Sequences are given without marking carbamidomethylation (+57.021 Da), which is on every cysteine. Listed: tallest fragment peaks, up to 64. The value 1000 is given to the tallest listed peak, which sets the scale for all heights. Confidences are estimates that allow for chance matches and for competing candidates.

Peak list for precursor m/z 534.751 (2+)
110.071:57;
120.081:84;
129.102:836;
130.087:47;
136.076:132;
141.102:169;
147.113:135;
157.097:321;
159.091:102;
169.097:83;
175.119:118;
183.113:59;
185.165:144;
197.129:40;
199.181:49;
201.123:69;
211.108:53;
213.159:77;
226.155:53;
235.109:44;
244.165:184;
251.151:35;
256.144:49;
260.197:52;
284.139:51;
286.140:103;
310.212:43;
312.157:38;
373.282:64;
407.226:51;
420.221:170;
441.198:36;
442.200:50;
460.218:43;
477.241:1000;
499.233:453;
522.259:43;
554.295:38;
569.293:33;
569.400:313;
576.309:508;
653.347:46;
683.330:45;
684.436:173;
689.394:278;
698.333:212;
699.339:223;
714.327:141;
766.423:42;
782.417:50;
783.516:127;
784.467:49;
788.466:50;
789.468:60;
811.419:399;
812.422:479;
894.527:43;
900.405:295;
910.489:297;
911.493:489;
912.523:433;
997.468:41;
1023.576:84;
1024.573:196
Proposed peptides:
#1 APWCFYPK	very high
Chemical formula: C53H69N11O11S | Bond coverage: 7 of 7 | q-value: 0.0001 | Observed mass: 1067.487 Da | Residues the ladder does not order: none
Marked peaks: 129.102 y1-H2O+, 499.233 y7++, 900.405 y6+, 244.165 y2+, 141.102 a2+, 714.327 y5+, 147.113 y1+, 136.076 Imm-Y, 159.091 Imm-W, 120.081 Imm-F, 169.097 b2+, 407.226 y3+, 442.200 y6-NH3++, 130.087 y1-NH3+, 997.468 y7+, 554.295 y4+
Looks chimeric with: KPDIDEIVLVGGSTR (3+), giving 175.119 y1+, 226.155 b2+, 420.221 y4+, 477.241 y5+, 569.293 b5+, 576.309 y6+, 689.394 y7+, 698.333 b6+, 788.466 y8+, 811.419 b7+, 910.489 b8+, 1023.576 b9+

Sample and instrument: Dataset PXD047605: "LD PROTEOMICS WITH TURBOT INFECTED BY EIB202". Biological source: Scophthalmus maximus. Conditions of this sample: material: liver lipid droplets; time: 48 hours post-injection; treatment: PBS injection (control). The peptides come from proteins digested with trypsin. The spectra come from Q Exactive HF, and fragmentation was by HCD.